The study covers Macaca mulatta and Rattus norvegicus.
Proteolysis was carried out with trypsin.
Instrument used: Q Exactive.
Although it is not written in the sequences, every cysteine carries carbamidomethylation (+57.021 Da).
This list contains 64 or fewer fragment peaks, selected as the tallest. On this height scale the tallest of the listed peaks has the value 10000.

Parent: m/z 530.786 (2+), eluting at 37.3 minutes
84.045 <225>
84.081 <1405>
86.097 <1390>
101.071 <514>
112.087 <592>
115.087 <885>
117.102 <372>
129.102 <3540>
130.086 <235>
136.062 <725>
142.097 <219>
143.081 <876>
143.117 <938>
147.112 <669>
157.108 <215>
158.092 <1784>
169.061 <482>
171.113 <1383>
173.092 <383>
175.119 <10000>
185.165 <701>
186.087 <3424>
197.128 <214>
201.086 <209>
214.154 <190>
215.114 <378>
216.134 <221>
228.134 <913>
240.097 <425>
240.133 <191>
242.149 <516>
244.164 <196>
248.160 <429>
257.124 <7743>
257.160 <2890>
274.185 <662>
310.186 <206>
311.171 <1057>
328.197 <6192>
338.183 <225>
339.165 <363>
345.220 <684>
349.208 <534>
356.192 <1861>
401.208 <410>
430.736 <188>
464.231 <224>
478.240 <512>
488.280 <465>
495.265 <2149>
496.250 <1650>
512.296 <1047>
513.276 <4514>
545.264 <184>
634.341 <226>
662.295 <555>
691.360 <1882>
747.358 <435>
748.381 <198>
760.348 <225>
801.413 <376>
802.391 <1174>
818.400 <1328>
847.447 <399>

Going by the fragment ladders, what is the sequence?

In neutral form, the 2+ precursor at m/z 530.786 has a mass of 1059.557 Da.

Here is the y series, read from the C-terminus and starting from water plus a proton (19.018):
y1 147.112: +128.094 = K
y2 248.160: +101.048 = T
y3 349.208: +101.048 = T
y4 464.231: +115.023 = D
y6 634.341: +170.110 = perhaps A + V, or G + L/I (order unknown)
y7 691.360: +57.019 = G
From the final y ion to the full peptide (MH+): 369.20 = an open gap

For the b series, read from the N-terminus and start from a proton (1.007):
b2 143.081: +142.074 = a mass that would fit A + A
b3 242.149: +99.068 = V

b 242.149 plus y 691.360 differs from the neutral mass plus two protons by 128.06 = Q

Together the steps give <142.074>VQG<170.110>DTTK, with each open stretch written as its mass.

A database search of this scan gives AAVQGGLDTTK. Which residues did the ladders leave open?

The gap of 142.074 is AA, calculated 142.074.
The gap of 170.110 is GL, calculated 170.106.
The whole peptide comes to 1059.556 Da, against 1059.557 measured.

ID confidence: confident
Ion assignments: 84.045 (imm. Q-NH3); 84.081 (imm. K-NH3); 86.097 (imm. L/I); 101.071 (imm. Q); 115.087 (a2); 129.102 (y1-H2O); 130.086 (y1-NH3); 143.081 (b2); 147.112 (y1); 214.154 (a3); 242.149 (b3); 248.160 (y2); 349.208 (y3); 401.208 (y8-H2O++); 464.231 (y4); 495.265 (y10++); 634.341 (y6); 691.360 (y7); 801.413 (y8-H2O); 802.391 (y8-NH3)